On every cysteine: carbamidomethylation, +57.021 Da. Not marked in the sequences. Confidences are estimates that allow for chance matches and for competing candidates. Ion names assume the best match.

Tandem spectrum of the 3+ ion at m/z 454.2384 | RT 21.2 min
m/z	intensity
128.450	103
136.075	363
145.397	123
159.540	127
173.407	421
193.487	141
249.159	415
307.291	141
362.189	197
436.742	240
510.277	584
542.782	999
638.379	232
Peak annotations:
y4 510.277
y5 638.379
y7²⁺ 436.742
y9²⁺ 542.782
y9³⁺ 362.189
a2 249.159
Imm-Y 136.075
Likeliest peptide: YLPDSFKPTHR
Estimated confidence: 90%
Not ruled out: none close
Modified residues: none
Intensity explained: 74%
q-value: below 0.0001
Protein's organism: Ferrimicrobium acidiphilum
Cleavage: one end was not made by the enzyme
Residues the ladder does not order: Y1-L2, P3-D4, S5-F6, P8-R11

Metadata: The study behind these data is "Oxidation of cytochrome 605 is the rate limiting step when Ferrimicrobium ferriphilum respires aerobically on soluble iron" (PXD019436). Origin (species): Ferrimicrobium acidiphilum DSM 19497. The sample: strain: DSM 19497; material: cells. Peptides were produced with trypsin as the protease. MS instrument: Orbitrap Fusion | fragmentation: HCD.